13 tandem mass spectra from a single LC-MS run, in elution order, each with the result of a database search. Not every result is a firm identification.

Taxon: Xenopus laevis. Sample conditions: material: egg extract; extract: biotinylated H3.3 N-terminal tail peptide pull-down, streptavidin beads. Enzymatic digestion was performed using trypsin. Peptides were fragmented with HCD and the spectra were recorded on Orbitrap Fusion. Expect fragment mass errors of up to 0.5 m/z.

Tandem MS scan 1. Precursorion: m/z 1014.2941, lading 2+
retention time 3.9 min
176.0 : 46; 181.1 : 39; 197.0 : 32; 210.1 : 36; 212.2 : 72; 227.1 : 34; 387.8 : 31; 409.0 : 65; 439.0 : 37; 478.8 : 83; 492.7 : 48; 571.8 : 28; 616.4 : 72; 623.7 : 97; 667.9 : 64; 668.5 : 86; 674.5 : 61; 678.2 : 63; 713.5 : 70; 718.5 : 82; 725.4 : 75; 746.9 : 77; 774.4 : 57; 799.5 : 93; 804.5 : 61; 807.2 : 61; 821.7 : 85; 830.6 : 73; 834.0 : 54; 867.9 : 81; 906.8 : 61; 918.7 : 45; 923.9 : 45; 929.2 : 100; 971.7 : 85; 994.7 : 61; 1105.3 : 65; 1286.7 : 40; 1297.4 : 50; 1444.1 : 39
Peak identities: no assignments
Proposed peptide: no reliable match

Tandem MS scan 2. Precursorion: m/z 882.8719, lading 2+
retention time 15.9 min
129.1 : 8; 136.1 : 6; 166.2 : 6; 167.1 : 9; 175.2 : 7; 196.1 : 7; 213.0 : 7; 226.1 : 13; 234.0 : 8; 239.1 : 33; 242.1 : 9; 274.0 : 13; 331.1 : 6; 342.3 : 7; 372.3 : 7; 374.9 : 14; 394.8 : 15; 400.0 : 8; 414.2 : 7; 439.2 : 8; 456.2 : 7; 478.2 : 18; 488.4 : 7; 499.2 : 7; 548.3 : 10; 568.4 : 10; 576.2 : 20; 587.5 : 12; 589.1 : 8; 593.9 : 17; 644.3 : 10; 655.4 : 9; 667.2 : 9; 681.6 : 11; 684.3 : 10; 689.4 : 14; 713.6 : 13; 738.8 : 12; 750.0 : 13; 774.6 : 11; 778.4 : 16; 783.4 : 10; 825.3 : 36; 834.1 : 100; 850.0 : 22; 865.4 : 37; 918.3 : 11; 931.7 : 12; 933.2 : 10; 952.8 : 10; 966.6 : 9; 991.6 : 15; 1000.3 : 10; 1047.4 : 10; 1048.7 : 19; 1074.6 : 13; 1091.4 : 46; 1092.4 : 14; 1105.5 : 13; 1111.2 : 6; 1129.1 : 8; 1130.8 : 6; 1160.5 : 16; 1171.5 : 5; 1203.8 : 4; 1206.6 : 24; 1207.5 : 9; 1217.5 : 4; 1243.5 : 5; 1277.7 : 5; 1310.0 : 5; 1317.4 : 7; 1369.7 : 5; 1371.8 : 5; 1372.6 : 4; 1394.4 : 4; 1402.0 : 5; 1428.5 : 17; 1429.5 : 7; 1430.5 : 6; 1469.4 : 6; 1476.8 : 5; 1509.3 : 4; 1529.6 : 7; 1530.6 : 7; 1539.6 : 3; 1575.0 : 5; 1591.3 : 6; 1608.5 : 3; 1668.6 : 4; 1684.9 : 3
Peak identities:
175.2	y1 +R
274.0	y2 +V
548.3	y6
439.2	y9 2+ +CEP
1608.5	y16
991.6	b9
1217.5	b11 +EP
689.4	b13 2+ +CG
242.1	b2-H2O
499.2	b4-H2O
129.1	a1
Proposed peptide: RCAWDAGQCEPCGGGVR
Assignment confidence: very low

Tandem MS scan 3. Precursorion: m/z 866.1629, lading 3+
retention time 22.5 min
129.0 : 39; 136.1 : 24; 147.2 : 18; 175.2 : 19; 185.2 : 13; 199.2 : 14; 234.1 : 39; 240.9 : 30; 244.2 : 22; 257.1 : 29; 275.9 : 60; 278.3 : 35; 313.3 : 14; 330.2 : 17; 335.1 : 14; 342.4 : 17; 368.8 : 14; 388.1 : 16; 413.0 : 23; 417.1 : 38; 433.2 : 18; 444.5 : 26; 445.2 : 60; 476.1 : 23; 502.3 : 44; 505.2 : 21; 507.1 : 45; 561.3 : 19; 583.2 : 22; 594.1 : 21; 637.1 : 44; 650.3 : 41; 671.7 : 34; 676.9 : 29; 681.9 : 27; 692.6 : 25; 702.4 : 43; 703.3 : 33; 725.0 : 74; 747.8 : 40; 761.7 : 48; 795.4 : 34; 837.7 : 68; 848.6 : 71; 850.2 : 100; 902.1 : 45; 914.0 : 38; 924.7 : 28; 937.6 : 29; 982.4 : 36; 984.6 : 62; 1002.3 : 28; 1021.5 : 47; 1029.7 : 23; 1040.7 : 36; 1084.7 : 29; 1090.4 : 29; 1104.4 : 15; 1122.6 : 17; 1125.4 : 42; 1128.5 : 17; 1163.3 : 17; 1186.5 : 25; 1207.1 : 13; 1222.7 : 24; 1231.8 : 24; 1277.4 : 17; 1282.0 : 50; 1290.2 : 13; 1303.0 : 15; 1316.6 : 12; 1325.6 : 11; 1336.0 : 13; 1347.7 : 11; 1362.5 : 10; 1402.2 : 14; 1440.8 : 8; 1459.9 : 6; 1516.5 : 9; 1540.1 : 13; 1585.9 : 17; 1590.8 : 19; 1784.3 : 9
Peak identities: no assignments
Proposed peptide: no reliable match

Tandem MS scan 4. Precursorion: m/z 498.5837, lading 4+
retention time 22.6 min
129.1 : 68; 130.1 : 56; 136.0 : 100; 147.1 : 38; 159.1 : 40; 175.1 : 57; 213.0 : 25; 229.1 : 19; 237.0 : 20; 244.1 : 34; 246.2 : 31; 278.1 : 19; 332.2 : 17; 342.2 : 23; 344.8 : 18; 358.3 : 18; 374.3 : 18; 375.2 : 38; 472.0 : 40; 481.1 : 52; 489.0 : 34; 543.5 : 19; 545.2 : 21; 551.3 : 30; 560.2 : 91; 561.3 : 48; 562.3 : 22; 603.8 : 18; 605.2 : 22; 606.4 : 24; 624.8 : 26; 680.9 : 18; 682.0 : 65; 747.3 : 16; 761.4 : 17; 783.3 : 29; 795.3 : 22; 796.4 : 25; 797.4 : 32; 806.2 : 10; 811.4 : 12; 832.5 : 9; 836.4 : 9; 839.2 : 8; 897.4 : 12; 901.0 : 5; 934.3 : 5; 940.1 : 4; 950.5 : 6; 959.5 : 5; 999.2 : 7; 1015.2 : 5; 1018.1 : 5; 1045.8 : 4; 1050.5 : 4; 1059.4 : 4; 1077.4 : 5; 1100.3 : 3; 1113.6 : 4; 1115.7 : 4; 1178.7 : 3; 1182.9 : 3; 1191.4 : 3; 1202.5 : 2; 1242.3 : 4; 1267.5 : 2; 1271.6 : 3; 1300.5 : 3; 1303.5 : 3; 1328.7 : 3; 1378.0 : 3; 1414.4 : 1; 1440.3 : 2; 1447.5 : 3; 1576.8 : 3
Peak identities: no assignments
Proposed peptide: no confident match

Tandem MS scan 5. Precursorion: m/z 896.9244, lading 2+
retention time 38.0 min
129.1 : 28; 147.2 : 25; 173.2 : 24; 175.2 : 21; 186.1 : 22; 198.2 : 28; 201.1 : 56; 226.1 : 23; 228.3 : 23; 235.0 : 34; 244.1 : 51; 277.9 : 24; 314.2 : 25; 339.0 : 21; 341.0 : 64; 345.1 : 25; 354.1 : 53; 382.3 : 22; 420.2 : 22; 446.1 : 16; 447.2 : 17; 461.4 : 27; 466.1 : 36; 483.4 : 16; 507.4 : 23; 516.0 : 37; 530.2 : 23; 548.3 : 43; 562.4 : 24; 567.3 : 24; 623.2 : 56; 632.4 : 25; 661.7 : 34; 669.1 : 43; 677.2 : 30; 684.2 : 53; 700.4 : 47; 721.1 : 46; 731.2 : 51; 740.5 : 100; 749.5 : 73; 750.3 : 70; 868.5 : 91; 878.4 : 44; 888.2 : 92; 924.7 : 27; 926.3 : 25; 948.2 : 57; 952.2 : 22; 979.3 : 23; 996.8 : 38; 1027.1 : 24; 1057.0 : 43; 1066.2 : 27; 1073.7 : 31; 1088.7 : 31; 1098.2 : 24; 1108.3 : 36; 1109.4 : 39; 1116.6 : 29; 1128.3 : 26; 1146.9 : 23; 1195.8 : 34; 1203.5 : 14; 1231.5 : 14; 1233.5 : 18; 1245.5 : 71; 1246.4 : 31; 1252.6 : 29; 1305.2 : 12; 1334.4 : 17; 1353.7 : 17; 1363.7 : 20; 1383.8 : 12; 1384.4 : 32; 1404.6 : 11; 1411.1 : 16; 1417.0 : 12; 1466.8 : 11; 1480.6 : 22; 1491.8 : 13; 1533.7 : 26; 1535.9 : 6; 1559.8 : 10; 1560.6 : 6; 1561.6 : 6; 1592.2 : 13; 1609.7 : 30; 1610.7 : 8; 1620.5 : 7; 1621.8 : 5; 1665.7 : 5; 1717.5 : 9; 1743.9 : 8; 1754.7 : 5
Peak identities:
175.2	y1 +R
466.1	y4 +YAG
749.5	y6 +PW
878.4	y7 +E
979.3	y8 +T
1108.3	y9 +E
1245.5	y10 +H
623.2	y10 2+
740.5	y12 2+ +PH
201.1	b2 +[Acetyl]-AS
314.2	b3 +I
548.3	b5 +PH
530.2	b5-H2O
173.2	a2
888.2	precursor-H2O 2+
1246.4	y10 13C
Proposed peptide: [Acetyl]-ASIPHHETEPWYAGR
Assignment confidence: high
Monoisotopic mass: 1791.8329 Da
Mass error: +0.8 ppm

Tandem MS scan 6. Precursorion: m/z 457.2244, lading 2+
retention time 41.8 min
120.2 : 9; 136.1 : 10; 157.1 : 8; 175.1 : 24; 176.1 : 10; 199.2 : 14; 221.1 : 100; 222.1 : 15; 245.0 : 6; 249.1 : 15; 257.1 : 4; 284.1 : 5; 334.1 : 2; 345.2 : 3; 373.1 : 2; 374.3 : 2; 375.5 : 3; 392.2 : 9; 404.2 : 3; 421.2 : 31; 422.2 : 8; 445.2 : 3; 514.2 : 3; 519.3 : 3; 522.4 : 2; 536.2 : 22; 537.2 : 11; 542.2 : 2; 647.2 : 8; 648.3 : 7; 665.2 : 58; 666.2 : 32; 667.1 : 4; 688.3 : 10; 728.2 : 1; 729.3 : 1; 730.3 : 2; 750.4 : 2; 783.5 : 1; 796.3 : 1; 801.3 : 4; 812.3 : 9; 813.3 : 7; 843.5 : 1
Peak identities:
175.1	y1 +R
421.2	y3 +FV
536.2	y4 +D
665.2	y5 +E
812.3	y6 +F
249.1	b2 +TF
157.1	y1-H2O
257.1	y2-NH3
404.2	y3-NH3
519.3	y4-NH3
647.2	y5-H2O
221.1	a2
120.2	imm(F)
422.2	y3 13C
537.2	y4 13C
666.2	y5 13C
Proposed peptide: TFEDFVR
Assignment confidence: fairly high
Monoisotopic mass: 912.4341 Da
Mass error: +0.1 ppm

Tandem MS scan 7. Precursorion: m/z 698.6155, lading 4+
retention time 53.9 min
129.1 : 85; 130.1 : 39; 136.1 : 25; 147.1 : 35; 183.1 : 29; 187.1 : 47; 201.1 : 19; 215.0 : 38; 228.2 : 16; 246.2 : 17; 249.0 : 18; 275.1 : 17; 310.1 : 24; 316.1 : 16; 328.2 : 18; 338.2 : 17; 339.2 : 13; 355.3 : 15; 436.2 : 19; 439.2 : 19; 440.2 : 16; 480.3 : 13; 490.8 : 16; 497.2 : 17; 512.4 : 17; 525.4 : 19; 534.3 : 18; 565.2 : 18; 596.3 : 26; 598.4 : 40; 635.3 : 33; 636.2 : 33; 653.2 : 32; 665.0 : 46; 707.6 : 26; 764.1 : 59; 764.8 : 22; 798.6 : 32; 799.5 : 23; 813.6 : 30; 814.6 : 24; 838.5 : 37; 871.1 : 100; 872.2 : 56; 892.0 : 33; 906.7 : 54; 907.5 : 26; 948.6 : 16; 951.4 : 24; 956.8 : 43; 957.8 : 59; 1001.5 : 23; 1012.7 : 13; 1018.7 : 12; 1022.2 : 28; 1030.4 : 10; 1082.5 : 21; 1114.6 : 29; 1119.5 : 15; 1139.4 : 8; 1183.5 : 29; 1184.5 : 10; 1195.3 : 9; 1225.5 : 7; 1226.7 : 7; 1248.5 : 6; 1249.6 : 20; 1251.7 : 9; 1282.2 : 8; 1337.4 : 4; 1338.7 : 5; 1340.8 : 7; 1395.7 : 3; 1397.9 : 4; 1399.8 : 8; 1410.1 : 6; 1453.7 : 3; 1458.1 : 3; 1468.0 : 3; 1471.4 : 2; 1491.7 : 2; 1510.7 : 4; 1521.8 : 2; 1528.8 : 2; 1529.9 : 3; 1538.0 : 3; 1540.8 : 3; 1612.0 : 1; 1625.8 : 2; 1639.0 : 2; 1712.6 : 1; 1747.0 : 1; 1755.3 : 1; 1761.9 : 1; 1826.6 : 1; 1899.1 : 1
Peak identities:
147.1	y1 +K
275.1	y2 +Q
1397.9	y12
764.1	y13 2+ +E
1625.8	y14 +V
813.6	y14 2+
871.1	y15 2+ +D
906.7	y16 2+ +A
956.8	y17 2+ +T
525.4	b5
596.3	b6 +A
653.2	b7 +G
490.8	b10 2+ +PET
1195.3	b23 2+
129.1	y1-H2O
1012.7	y18-H2O 2+
249.0	b2-NH3
436.2	b4-H2O
635.3	b7-H2O
1248.5	b13-NH3
497.2	a5
Proposed peptide: QHMGAAGPETADVEALRLEVAELKQK
Assignment confidence: high
Monoisotopic mass: 2790.4334 Da
Mass error: -0.2 ppm

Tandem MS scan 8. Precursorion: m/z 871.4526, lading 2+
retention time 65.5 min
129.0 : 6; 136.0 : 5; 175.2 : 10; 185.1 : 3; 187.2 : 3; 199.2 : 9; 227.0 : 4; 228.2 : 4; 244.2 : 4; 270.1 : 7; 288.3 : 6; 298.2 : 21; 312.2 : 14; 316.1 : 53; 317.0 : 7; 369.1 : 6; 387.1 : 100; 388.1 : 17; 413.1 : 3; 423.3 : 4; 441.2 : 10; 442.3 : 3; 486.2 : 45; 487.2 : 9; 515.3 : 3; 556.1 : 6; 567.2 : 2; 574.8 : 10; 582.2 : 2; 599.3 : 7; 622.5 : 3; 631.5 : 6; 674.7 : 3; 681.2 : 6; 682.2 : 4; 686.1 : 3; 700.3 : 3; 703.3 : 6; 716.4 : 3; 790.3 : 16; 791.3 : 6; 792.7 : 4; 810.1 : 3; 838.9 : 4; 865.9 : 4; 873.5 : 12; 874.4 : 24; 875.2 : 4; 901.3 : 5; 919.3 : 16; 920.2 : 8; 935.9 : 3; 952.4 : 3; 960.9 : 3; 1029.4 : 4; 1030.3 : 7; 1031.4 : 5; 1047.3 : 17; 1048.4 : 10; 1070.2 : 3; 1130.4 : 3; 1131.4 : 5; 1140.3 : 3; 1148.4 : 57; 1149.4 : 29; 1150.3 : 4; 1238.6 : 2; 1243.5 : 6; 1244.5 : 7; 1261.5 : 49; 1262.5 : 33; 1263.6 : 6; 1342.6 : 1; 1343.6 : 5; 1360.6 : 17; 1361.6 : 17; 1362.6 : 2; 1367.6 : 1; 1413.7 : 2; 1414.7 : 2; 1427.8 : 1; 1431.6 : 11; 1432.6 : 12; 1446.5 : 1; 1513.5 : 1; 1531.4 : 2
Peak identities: no assignments
Proposed peptide: unknown

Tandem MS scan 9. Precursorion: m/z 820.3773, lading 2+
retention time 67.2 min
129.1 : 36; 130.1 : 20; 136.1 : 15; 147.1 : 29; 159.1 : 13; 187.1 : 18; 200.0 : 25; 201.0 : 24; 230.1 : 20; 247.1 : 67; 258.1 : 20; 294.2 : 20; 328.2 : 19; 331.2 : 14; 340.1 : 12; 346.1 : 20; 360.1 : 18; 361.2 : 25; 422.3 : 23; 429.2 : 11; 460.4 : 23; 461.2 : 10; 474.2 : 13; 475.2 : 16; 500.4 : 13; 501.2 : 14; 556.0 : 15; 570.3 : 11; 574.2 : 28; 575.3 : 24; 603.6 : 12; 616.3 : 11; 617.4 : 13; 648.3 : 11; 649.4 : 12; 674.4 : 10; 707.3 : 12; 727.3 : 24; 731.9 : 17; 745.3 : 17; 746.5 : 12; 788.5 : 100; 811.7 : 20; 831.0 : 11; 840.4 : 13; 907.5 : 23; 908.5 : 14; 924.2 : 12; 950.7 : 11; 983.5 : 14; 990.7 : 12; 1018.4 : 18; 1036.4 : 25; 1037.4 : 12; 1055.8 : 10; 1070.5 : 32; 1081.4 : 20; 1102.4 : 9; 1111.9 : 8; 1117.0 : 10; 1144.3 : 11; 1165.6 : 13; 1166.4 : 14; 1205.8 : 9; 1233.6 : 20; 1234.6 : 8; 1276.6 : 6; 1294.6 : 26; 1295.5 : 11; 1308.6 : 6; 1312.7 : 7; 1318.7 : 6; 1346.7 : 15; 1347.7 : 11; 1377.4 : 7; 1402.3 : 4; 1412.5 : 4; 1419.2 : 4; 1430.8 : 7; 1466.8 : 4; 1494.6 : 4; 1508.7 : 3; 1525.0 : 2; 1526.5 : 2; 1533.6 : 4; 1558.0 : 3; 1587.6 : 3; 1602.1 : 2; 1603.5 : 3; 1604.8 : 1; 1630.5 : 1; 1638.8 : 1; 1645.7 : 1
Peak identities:
147.1	y1 +K
422.3	y3 +FQ
648.3	y5 +LL
907.5	y8 +SGD
1036.4	y9 +E
1165.6	y10 +E
1294.6	y11 +E
1508.7	y13 +DV
247.1	b2 +MD
346.1	b3 +V
475.2	b4 +E
129.1	y1-H2O
258.1	y2-NH3
1276.6	y11-H2O
328.2	b3-H2O
908.5	y8 13C
1037.4	y9 13C
1295.5	y11 13C
Proposed peptide: MDVEEESGDLLFQK
Assignment confidence: fairly high
Monoisotopic mass: 1638.7447 Da
Mass error: -2.8 ppm

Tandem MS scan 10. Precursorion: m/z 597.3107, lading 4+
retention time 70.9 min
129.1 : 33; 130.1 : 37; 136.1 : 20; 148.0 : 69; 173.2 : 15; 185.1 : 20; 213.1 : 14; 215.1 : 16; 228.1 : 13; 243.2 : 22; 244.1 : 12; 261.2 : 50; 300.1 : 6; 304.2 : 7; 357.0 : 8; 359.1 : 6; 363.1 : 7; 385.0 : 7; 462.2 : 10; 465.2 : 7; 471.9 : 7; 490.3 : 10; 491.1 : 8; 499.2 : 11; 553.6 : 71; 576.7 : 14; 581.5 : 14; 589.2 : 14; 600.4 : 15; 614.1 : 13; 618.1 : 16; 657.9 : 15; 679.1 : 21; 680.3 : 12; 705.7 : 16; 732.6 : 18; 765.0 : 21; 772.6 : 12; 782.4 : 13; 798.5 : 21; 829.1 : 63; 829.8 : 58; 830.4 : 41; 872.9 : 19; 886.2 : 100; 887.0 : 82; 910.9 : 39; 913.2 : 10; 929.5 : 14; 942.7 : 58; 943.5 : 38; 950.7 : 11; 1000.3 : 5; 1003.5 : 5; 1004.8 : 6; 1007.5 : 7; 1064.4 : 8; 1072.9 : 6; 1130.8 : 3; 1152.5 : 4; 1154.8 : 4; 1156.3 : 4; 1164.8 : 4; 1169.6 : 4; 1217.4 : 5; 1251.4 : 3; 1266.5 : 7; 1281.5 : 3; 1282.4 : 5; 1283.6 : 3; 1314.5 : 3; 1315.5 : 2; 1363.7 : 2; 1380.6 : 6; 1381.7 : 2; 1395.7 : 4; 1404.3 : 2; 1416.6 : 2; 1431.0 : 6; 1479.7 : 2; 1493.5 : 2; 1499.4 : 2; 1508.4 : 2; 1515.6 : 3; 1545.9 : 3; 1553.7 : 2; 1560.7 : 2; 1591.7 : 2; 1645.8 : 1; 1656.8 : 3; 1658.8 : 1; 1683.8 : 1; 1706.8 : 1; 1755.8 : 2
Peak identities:
148.0	y1 +E
261.2	y2 +I
705.7	y12 2+
228.1	b2 +KV
490.3	b4 +YV
618.1	b5 +K
830.4	b7 +PD
614.1	b10 2+ +M[Oxidation]HL
679.1	b11 2+ +E
829.1	b14 2+ +GED
553.6	b14 3+
886.2	b15 2+ +L
942.7	b16 2+ +L
130.1	y1-H2O
243.2	y2-H2O
600.4	b5-H2O
1395.7	b12-H2O
363.1	a3
462.2	a4
136.1	imm(Y)
Proposed peptide: KVYVKPDM[Oxidation]HLEGEDLLLEIE
Assignment confidence: fairly high
Monoisotopic mass: 2385.2138 Da
Mass error: -0.0 ppm

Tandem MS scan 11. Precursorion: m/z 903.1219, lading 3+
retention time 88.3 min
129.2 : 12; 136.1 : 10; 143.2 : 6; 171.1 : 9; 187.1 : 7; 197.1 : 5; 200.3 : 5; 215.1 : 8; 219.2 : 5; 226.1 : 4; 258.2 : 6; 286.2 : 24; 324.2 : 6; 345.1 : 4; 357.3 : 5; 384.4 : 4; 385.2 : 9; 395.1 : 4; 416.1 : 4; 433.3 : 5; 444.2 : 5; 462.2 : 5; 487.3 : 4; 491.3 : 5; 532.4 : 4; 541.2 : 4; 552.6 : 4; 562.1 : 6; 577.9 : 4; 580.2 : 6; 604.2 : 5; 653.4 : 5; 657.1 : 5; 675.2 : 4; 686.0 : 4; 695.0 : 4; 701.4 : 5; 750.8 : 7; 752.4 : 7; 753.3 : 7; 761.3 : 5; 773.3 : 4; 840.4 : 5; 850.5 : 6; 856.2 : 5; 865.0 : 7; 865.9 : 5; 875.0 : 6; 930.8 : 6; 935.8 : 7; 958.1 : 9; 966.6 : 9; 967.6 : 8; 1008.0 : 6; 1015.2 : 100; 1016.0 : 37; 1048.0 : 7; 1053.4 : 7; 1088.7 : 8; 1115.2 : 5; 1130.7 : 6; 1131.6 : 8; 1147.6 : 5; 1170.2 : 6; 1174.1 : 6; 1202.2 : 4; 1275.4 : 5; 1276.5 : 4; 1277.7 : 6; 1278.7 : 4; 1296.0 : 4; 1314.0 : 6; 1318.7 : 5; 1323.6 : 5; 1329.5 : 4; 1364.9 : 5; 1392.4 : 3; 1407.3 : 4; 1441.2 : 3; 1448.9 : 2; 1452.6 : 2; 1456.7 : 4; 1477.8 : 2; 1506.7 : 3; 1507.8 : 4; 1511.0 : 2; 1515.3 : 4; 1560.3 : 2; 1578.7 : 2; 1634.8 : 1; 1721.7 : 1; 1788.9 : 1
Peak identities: no assignments
Proposed peptide: unassigned

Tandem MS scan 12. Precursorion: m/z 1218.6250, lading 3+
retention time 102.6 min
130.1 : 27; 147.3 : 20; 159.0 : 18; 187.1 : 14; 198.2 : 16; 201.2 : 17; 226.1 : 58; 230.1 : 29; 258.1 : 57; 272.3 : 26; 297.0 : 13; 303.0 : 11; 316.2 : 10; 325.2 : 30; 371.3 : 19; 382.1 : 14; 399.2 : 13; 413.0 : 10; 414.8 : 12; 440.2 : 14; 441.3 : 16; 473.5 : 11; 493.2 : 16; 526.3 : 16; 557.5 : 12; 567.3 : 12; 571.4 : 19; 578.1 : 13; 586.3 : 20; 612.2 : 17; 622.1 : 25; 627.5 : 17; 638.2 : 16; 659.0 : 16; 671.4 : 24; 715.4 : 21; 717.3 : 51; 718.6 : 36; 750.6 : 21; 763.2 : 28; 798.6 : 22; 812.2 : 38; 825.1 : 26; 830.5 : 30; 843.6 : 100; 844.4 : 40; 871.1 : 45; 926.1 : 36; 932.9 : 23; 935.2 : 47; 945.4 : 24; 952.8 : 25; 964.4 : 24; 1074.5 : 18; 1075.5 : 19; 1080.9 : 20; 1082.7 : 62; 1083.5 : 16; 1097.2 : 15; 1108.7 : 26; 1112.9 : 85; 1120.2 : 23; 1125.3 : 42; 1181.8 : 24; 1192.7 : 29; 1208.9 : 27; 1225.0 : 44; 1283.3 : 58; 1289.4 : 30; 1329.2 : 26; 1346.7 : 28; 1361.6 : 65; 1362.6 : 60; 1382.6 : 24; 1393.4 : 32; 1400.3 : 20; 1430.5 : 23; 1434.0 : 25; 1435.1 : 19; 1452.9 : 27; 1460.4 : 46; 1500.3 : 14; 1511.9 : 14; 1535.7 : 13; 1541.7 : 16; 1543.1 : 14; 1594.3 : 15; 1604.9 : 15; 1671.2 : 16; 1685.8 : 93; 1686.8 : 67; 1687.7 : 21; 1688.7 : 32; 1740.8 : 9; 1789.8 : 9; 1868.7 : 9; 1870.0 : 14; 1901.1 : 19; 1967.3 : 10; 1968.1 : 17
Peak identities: no assignments
Proposed peptide: not identified

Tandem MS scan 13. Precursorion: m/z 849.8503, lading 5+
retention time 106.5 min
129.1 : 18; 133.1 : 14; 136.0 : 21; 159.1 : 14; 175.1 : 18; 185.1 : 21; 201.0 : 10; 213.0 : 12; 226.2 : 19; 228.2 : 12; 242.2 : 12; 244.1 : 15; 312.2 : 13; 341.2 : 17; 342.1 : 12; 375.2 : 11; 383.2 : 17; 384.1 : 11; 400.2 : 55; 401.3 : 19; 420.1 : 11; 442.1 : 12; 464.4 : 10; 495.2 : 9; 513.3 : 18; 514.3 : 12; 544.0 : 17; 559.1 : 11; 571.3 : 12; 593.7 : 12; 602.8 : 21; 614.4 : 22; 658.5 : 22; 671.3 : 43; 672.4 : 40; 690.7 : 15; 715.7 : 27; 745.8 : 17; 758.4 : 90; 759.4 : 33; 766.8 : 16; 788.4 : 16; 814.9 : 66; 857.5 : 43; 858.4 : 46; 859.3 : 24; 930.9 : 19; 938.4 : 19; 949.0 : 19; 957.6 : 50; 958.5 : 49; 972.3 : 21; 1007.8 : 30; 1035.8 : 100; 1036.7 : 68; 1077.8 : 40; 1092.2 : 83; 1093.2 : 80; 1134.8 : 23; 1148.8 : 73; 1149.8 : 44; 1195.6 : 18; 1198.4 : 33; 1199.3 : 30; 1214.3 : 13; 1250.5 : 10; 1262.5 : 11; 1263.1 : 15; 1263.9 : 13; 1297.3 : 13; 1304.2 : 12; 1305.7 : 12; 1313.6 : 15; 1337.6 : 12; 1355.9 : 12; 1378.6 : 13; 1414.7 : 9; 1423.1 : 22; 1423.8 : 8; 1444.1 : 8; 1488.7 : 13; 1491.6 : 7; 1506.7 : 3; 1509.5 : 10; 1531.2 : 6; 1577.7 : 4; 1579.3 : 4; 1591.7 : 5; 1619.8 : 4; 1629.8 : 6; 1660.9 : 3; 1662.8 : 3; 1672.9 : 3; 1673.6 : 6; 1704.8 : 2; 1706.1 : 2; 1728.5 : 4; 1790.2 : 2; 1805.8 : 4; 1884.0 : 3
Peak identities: no assignments
Proposed peptide: unknown